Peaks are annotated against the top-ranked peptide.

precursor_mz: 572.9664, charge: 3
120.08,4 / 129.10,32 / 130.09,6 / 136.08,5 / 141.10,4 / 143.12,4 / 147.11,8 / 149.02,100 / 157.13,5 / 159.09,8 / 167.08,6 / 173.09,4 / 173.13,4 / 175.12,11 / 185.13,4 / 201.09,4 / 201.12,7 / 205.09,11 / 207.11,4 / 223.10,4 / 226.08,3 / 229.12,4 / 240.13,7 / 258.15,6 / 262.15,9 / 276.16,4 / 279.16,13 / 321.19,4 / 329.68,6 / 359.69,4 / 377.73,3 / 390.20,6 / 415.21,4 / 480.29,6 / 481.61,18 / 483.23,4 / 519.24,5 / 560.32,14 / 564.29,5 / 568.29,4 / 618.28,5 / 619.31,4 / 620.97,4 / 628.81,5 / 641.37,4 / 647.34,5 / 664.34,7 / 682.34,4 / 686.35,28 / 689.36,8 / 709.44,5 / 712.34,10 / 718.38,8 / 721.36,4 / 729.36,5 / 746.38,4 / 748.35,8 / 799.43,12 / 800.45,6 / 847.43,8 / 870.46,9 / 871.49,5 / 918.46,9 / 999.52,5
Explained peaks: {"147.11": "y1", "276.16": "y2", "390.20": "y3", "519.24": "y4", "647.34": "y5", "718.38": "y6", "359.69": "y6^2", "847.43": "y7", "918.46": "y8", "686.35": "b6", "799.43": "b7", "870.46": "b8", "999.52": "b9", "664.34": "b12^2", "721.36": "b13^2", "129.10": "y1-H2O", "130.09": "y1-NH3", "258.15": "y2-H2O", "415.21": "y7-H2O^2", "564.29": "y10-NH3^2", "628.81": "y11-NH3^2"}
ID: ASREEILAQ(+0.98)AKENEK (prob. 0.99)
Calculated mass: 1715.8690 Da
Mass error: +4.9 ppm
Bond coverage: 9 of 14
Taxon: Mus musculus
Neutral mass: 1715.877 Da

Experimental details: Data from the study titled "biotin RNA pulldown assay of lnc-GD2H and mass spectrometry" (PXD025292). Sample organism: Mus musculus. Conditions of this sample: strain: C2C12; material: myoblast cell protein extract; treatment: biotinylated lnc-GD2H RNA pulldown; extract: streptavidin RNA pulldown, excised gel band. Cleavage enzyme: trypsin. Spectra from Q Exactive.